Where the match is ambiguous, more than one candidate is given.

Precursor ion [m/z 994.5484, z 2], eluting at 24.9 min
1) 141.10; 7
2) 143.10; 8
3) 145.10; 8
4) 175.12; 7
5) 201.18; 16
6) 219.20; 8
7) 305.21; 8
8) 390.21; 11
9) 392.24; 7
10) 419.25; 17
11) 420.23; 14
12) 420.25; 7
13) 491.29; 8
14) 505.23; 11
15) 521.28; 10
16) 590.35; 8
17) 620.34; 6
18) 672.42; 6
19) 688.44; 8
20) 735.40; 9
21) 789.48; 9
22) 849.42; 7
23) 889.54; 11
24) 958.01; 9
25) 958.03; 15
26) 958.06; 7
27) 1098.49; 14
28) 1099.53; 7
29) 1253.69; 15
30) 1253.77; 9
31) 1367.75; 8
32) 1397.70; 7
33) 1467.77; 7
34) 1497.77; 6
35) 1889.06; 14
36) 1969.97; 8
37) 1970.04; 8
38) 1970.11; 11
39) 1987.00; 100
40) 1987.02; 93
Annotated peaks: 175.12 (y1), 392.24 (b1), 521.28 (b2), 620.34 (b3), 849.42 (b5), 1253.69 (y12)
Matches:
  [iTRAQ8plex]-SEVDNGSPIIISSPLR (90%)
Molecular formula: C79[13C]7H146N23[15N]O29
Theoretical neutral mass: 1987.0893 Da
Error: -3.5 ppm
Explained intensity: 9%
Bond coverage: 6 of 15
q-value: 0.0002
Order taken from the database: G6-L15

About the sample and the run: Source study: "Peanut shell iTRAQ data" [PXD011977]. Derived from Arachis hypogaea. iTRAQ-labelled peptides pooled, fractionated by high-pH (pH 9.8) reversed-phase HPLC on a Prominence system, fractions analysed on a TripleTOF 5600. Protease for the digest: trypsin. The instrument in this experiment was TripleTOF 5600.